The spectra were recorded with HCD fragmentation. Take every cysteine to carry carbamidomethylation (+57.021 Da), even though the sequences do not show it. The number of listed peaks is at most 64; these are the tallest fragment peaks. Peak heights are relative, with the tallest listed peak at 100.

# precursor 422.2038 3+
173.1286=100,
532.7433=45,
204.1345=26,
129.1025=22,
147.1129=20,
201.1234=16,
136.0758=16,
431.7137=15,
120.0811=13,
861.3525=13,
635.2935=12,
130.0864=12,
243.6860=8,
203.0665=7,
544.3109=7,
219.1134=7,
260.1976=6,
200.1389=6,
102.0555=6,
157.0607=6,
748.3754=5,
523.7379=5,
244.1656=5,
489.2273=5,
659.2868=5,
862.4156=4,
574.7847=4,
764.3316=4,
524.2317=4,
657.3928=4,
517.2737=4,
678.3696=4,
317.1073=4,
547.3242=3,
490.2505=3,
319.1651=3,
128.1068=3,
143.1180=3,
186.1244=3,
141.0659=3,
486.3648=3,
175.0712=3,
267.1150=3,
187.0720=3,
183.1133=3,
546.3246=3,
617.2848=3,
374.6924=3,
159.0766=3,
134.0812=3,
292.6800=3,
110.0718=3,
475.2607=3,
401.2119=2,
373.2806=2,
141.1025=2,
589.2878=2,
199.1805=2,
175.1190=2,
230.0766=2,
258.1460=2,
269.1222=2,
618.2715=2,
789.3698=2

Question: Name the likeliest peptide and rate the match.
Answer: SLSDNLCRN(+0.98)GK, probability 0.99

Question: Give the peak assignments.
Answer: {"173.1286": "a2", "532.7433": "y9²⁺", "204.1345": "y2", "129.1025": "y1-H2O", "147.1129": "y1", "201.1234": "b2", "431.7137": "y7²⁺", "635.2935": "y5", "130.0864": "y1-NH3", "203.0665": "int SD", "748.3754": "y6", "523.7379": "y9-H2O²⁺", "489.2273": "y8²⁺", "862.4156": "y7", "524.2317": "y9-NH3²⁺", "317.1073": "int SDN", "319.1651": "y3", "186.1244": "y2-H2O", "175.0712": "int SD-CO", "183.1133": "b2-H2O", "374.6924": "y6²⁺", "475.2607": "y4", "589.2878": "y10²⁺", "230.0766": "int DN", "618.2715": "y5-NH3"}

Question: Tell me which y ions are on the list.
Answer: y1, y2, y3, y4, y5, y6, y7, y8, y9 and y10.

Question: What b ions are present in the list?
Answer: b2.

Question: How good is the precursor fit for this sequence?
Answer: Theoretical m/z = 422.2032, thus error = +1.4 ppm.

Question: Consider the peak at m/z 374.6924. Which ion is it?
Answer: The annotation at m/z 374.6924 is y6²⁺, which stands for the last 6 residues (LCRNGK), charge 2+.